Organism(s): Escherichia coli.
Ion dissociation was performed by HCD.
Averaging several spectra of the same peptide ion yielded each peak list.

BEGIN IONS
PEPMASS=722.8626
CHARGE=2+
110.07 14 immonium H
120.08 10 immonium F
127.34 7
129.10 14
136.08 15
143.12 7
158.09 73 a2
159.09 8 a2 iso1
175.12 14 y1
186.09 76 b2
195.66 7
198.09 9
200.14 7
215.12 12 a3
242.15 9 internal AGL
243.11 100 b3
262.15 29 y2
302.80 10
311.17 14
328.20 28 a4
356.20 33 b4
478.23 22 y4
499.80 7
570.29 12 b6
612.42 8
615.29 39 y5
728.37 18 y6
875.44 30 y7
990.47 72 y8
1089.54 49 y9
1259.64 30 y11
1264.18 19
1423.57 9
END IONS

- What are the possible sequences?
  [+57.0215]-GAGLVDFIHSESR (confidence 99%)

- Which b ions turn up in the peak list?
  b2, b3, b4 and b6.

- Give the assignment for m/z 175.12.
  The identity of the m/z 175.12 peak is y1: the last residue (R), charge 1+.

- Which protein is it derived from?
  Formate dehydrogenase-O major subunit (fdoG, P32176), residues 95 to 107.

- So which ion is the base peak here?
  The identity of the m/z 243.11 peak is b3: the first 3 residues (GAG), charge 1+.